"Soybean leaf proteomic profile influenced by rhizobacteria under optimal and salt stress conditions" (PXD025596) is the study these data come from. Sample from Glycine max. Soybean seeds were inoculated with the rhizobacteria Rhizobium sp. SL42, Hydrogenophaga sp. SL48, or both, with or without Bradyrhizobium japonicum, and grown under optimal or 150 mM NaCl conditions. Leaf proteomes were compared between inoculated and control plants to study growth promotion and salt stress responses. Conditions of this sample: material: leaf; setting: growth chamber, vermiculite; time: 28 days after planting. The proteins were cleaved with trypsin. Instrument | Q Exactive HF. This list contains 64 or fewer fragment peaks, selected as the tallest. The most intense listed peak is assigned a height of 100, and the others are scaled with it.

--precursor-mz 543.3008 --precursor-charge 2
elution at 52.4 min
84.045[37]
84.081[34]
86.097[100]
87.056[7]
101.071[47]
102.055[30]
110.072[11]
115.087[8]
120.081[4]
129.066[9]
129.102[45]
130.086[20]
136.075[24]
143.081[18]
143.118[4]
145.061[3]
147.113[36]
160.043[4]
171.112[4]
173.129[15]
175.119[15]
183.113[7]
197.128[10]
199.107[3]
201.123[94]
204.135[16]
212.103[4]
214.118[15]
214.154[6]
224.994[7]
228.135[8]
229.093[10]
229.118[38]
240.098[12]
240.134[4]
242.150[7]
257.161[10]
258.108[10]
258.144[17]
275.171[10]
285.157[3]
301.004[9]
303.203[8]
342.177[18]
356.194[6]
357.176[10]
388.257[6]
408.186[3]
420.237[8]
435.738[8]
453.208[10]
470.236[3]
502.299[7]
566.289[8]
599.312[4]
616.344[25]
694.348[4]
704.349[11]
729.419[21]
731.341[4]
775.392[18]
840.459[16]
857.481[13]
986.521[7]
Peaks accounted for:
147.113,y1 +K
275.171,y2 +Q
388.257,y3 +L
502.299,y4 +N
616.344,y5 +N
729.419,y6 +L
857.481,y7 +Q
986.521,y8 +E
229.118,b2 +VE
357.176,b3 +Q
129.102,y1-H2O
130.086,y1-NH3
257.161,y2-H2O
258.144,y2-NH3
599.312,y5-NH3
840.459,y7-NH3
566.289,b5-H2O
201.123,a2
214.154,int(QL-CO)
228.135,int(LN)
229.093,int(NN)
240.098,int(EQ-H2O)
242.150,int(QL)
258.108,int(EQ)
342.177,int(LNN)
356.194,int(QLN)
470.236,int(QLNN)
84.045,imm. E-H2O
84.081,imm. K-NH3
86.097,imm. L/I
87.056,imm. N
101.071,imm. Q
102.055,imm. E
Top candidate: VEQLNNLQK (near certain, 99%)
PTMs: none
Molecular formula: C46H80N14O16
Mass error: -0.6 ppm
Matched intensity: 73%
Backbone bonds with an ion: 8 of 8
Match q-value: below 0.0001
Neutral mass: 1084.587 Da
Order taken from the database: none